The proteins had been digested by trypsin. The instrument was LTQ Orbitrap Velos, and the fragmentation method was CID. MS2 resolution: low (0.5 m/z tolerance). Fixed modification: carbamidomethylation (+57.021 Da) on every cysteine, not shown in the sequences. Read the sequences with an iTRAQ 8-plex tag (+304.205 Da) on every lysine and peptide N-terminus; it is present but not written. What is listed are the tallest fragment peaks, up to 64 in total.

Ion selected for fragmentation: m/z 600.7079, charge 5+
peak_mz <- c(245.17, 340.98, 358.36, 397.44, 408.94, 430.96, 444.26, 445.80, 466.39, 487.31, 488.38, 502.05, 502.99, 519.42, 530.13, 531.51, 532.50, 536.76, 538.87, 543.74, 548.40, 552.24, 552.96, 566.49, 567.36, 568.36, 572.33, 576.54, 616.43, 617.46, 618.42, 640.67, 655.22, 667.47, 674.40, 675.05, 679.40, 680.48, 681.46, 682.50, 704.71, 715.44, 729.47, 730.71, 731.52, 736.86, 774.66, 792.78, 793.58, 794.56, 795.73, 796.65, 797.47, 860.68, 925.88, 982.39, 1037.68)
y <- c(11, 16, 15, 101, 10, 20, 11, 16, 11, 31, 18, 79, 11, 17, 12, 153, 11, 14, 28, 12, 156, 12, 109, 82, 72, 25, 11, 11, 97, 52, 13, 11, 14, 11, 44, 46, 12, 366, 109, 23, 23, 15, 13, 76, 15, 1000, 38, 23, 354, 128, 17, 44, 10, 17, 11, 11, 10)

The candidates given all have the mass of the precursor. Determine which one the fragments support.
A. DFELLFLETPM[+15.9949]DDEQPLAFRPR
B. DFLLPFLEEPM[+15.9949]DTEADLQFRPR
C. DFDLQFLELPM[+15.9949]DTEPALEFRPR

Candidate B, DFLLPFLEEPM[+15.9949]DTEADLQFRPR.

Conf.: 0.99
Identified fragments: 397.44 b4++ | 502.05 y8++ | 531.51 y13+++ | 566.49 y9++ | 674.40 y11++ | 680.48 b3+ | 681.46 b3+ isotope | 793.58 b4+ | 794.56 b4+ isotope | 796.65 y13++